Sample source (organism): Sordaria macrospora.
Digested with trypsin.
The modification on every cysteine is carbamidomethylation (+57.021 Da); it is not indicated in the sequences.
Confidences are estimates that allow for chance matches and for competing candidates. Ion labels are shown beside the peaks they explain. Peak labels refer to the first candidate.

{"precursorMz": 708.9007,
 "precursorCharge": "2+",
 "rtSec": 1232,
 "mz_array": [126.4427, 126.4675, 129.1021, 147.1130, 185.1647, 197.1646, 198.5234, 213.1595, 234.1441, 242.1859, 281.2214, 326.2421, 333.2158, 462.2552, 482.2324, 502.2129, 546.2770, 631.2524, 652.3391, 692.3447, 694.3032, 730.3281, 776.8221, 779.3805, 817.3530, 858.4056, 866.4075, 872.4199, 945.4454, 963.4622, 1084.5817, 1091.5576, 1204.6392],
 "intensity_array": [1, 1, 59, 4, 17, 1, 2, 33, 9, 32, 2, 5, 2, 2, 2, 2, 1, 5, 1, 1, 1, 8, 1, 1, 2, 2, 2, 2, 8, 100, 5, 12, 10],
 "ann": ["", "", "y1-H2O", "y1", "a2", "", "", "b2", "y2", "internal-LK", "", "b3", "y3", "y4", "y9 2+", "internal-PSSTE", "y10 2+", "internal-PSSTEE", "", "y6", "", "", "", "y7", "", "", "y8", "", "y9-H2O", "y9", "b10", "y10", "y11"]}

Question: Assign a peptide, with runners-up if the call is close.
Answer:
1) LVLKPSSTEEVSK 99%

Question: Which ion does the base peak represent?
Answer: The annotation at m/z 963.4622 is y9, which stands for the last 9 residues (PSSTEEVSK), charge 1+.

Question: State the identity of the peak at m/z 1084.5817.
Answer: That's b10 at m/z 1084.5817, in other words the first 10 residues (LVLKPSSTEE), charge 1+.

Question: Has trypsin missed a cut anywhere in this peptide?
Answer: None were missed.

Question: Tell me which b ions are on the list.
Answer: b2, b3 and b10.